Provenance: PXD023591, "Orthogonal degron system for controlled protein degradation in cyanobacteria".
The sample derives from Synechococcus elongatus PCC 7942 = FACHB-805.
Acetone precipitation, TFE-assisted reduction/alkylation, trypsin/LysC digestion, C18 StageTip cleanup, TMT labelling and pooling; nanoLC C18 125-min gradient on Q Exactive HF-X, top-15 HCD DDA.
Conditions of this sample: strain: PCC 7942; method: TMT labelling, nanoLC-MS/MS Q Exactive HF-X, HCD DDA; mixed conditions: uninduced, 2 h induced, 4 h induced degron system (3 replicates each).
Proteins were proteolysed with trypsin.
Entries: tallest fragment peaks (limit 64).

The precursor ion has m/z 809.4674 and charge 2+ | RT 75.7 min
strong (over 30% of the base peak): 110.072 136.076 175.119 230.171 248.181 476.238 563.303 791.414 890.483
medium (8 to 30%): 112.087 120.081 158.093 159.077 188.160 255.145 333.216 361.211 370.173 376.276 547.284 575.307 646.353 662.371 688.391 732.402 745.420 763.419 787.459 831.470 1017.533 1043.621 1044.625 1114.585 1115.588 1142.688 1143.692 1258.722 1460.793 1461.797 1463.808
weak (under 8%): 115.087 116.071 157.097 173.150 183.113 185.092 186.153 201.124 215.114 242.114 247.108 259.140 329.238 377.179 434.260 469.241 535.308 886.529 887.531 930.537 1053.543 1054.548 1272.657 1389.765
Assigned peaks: 175.12 y1; 732.40 y8; 831.47 y9; 930.54 y10; 1043.62 y11; 1142.69 y12; 361.21 b1; 476.24 b2; 575.31 b3; 688.39 b4; 787.46 b5; 886.53 b6; 158.09 y1-NH3; 215.11 y2-NH3; 333.22 a1; 112.09 R-NH3 immonium; 230.17 cleaved tag; 887.53 b6 isotope; 1044.63 y11 isotope
Match: (+229.16)-MDVLVVGATGTLGR - 99%
Modifications: a TMT 6/10/11-plex tag on the N-terminus
Theoretical neutral mass: 1616.9123 Da
Explained intensity: 35%
Bond coverage: 7 of 13
Precursor neutral mass: 1616.920 Da
Probably co-isolated: (+229.16)-GFEVEVYTGTPSGQVVGLSDR (3+), giving 377.18 y3; 434.26 b2; 547.28 y5; 563.30 b3; 646.35 y6; 662.37 b4; 745.42 y7; 791.41 b5; 890.48 b6; 1017.53 y10; 1053.54 b7; 1114.59 y11; 1272.66 y13